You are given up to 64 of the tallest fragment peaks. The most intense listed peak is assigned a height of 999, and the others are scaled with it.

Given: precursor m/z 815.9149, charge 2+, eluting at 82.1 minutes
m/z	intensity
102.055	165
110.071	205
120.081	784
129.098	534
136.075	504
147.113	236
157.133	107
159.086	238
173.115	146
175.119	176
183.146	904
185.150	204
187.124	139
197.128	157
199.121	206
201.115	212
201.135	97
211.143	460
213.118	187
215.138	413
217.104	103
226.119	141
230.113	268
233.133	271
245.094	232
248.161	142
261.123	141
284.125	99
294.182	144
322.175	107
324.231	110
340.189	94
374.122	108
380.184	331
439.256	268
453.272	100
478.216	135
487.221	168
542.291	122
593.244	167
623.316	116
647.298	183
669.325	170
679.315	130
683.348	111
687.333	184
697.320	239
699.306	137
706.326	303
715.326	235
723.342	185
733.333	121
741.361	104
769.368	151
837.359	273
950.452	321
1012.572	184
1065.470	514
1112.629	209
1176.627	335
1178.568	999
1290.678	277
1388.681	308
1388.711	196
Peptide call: ELPILDLMIDDDTK (very strong)
Modifications: none; Elemental formula: C71H119N15O26S; Intensity explained: 30%; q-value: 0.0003; Measured neutral mass: 1629.815 Da; Residues whose order the peaks leave open: E1-L2
Fragment ions: 102.055 is a1; 147.113 is y1; 215.138 is a2; 248.161 is y2; 322.175 is b3-H2O; 324.231 is internal-LPI; 340.189 is b3; 439.256 is internal-PILD; 453.272 is b4; 478.216 is y4; 593.244 is y5; 706.326 is y6; 837.359 is y7; 950.452 is y8; 1065.470 is y9; 1178.568 is y10; 1388.711 is y12

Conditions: Cleaved with trypsin.